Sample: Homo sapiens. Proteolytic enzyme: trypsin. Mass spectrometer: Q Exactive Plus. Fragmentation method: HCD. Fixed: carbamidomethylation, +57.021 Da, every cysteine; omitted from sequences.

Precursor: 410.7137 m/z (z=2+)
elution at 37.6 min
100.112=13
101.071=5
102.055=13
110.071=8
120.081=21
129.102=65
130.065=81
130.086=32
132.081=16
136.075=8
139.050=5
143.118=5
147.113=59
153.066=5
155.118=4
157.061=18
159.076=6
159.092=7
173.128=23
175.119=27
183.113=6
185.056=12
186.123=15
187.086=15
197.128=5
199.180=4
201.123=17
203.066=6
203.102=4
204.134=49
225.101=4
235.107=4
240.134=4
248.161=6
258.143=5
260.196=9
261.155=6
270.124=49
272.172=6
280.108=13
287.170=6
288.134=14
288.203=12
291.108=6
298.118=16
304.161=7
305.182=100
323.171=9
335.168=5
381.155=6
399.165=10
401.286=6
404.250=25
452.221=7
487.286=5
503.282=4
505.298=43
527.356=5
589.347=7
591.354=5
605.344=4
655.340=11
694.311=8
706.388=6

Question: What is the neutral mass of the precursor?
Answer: The calculation (m/z − 1.00728) × 2 returns 819.413 Da.

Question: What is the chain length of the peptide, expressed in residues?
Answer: 7 residues long.

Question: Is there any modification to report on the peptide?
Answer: No, none to report.

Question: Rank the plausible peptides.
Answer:
1. EWTVTGK (confidence 99%)

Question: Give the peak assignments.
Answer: 147.11 = y(1), 204.13 = y(2), 305.18 = y(3), 404.25 = y(4), 505.30 = y(5), 129.10 = y(1)-H2O, 130.09 = y(1)-NH3, 186.12 = y(2)-H2O, 287.17 = y(3)-H2O, 487.29 = y(5)-H2O, 298.12 = b(2)-H2O, 399.17 = b(3)-H2O, 102.06 = a(1), 288.13 = a(2), 240.13 = int. VTG-H2O, 258.14 = int. VTG, 159.09 = Imm-W

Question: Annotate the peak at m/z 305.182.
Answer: m/z 305.182 is labelled y(3), which refers to the last 3 residues (TGK), charge 1+.

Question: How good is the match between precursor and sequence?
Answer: Since the calculated m/z is 410.7136, the error works out to +0.2 ppm.

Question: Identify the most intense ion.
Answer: m/z 305.182, ion y(3), the last 3 residues (TGK), charge 1+.